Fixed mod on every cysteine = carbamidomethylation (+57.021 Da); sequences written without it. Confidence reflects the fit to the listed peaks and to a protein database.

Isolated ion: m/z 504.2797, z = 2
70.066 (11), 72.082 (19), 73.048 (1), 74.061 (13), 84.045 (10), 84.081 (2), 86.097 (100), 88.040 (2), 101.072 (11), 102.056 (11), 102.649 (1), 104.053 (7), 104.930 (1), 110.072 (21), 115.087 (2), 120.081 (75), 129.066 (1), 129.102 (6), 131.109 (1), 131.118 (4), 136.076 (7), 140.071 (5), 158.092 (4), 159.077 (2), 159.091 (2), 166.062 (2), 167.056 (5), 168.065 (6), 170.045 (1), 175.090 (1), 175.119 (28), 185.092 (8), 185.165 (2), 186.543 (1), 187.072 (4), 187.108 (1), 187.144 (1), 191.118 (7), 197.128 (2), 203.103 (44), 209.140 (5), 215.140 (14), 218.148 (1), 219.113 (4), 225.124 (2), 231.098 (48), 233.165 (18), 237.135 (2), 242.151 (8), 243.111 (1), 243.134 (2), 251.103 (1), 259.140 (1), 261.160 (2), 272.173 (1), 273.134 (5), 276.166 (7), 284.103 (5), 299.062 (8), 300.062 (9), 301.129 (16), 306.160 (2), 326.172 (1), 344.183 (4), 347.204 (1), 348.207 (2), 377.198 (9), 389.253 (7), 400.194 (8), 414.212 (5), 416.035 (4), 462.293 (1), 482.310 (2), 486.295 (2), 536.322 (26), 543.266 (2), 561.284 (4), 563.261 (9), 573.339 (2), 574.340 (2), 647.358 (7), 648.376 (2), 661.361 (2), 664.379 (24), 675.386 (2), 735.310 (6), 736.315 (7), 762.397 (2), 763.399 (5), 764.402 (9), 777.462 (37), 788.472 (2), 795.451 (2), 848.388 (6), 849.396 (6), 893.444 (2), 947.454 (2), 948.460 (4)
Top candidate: TELQFLTR - 99%
Mods: none
Theoretical neutral mass: 1006.5447 Da
Precursor error: +0.1 ppm
Explained intensity: 62%
Bond coverage: 6 of 7
Observed mass: 1006.545 Da
Fragment matches: 74.061: a1, 84.045: imm E-H2O, 86.097: imm L/I, 101.072: imm Q, 102.056: imm E, 120.081: imm F, 158.092: y1-NH3, 175.119: y1, 187.144: internal-LT-CO, 197.128: internal-LT-H2O, 203.103: a2, 215.140: internal-LT, 225.124: internal-EL-H2O, 231.098: b2, 233.165: internal-FL-CO, 242.151: internal-LQ, 243.134: internal-EL, 259.140: y2-NH3, 261.160: internal-FL, 276.166: y2, 326.172: b3-H2O, 344.183: b3, 389.253: y3, 536.322: y4, 647.358: y5-NH3, 664.379: y5, 777.462: y6

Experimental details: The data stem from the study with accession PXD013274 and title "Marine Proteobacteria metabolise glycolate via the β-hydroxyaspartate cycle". The analysed material came from Paracoccus denitrificans PD1222. Recorded for this sample: strain: PD1222; material: cells; time: mid-exponential phase; extract: SDS lysate, tryptic peptides (SP3). Digestion enzyme: trypsin. The mass spectrometer was Q Exactive.